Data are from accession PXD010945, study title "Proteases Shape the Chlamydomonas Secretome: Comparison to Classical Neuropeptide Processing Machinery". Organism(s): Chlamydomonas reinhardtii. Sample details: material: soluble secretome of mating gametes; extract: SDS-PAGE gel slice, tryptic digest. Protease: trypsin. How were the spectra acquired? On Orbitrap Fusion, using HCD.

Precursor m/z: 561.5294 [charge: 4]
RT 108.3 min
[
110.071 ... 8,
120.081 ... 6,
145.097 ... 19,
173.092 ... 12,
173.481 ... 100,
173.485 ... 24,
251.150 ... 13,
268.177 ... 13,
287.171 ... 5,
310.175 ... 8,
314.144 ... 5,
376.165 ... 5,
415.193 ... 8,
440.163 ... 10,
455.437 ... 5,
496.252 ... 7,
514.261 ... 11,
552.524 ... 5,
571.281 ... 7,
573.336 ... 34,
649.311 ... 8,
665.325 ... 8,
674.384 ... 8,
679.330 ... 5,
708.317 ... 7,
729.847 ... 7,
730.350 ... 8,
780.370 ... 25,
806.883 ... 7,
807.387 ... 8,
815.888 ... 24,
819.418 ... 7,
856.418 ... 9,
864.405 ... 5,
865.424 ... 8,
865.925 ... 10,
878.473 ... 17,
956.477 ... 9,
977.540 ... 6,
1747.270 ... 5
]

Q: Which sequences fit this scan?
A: TAGQGVVATEEMLHAVMAHYK, 99%

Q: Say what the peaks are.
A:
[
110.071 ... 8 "immonium H",
120.081 ... 6 "?",
145.097 ... 19 "a2+",
173.092 ... 12 "b2+",
173.481 ... 100 "?",
173.485 ... 24 "?",
251.150 ... 13 "?",
268.177 ... 13 "?",
287.171 ... 5 "?",
310.175 ... 8 "y2+",
314.144 ... 5 "int. AGQG",
376.165 ... 5 "?",
415.193 ... 8 "b5+",
440.163 ... 10 "?",
455.437 ... 5 "?",
496.252 ... 7 "b6-H2O+",
514.261 ... 11 "b6+",
552.524 ... 5 "?",
571.281 ... 7 "?",
573.336 ... 34 "?",
649.311 ... 8 "y5+",
665.325 ... 8 "y11++",
674.384 ... 8 "?",
679.330 ... 5 "?",
708.317 ... 7 "?",
729.847 ... 7 "y12++",
730.350 ... 8 "y12++ iso1",
780.370 ... 25 "y13++",
806.883 ... 7 "y14-H2O++",
807.387 ... 8 "y14-H2O++ iso1",
815.888 ... 24 "y14++",
819.418 ... 7 "y7+",
856.418 ... 9 "y15-H2O++",
864.405 ... 5 "?",
865.424 ... 8 "y15++",
865.925 ... 10 "y15++ iso1",
878.473 ... 17 "?",
956.477 ... 9 "y8+",
977.540 ... 6 "?",
1747.270 ... 5 "?"
]

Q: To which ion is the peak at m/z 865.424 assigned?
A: The peak at m/z 865.424 is assigned to y15++, which represents the last 15 residues (VATEEMLHAVMAHYK), charge 2+.